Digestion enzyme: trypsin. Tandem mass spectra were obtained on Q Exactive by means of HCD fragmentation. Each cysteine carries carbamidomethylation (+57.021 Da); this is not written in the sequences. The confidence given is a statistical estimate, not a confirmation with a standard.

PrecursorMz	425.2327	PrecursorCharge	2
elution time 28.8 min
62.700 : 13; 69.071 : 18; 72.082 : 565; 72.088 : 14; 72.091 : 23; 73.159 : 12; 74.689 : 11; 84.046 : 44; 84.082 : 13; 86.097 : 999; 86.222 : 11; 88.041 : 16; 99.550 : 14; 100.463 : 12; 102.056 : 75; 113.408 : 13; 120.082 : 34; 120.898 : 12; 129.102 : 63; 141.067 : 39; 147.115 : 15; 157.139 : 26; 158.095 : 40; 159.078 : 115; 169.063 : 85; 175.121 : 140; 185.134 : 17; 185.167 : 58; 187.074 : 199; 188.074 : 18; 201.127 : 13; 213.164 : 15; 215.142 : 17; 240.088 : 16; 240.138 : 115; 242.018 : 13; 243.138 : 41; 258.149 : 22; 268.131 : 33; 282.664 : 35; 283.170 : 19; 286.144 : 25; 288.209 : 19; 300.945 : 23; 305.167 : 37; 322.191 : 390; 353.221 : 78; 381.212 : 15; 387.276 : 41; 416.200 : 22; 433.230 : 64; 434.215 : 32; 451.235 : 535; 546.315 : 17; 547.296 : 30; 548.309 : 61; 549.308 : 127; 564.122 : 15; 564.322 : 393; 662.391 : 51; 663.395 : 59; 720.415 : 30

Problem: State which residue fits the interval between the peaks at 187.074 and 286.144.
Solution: The residue matching the gap of 99.070 is valine (V), residue mass 99.068.

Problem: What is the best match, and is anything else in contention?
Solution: EGVIEFR 0.99

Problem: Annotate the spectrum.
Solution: 86.097: imm L/I; 72.082: imm V; 451.235: y3; 564.322: y4; 322.191: y2; 187.074: b2; 175.121: y1; 159.078: a2; 169.063: b2-H2O; 102.056: a1; 433.230: y3-H2O; 663.395: y5; 185.167: int(VI-CO); 84.046: imm E-H2O; 243.138: int(IE); 158.095: y1-NH3; 305.167: y2-NH3; 282.664: y4 2+; 120.082: imm F; 268.131: b3-H2O; 434.215: y3-NH3; 720.415: y6; 547.296: y4-NH3; 286.144: b3; 258.149: a3; 546.315: y4-H2O; 215.142: int(IE-CO); 213.164: int(VI)

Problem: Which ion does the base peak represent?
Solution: That's imm L/I at m/z 86.097, in other words the immonium ion of leucine or isoleucine.

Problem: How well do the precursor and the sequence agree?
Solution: Taking 425.2269 as the calculated m/z, the error equals +13.7 ppm.

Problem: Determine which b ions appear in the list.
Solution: b2 and b3.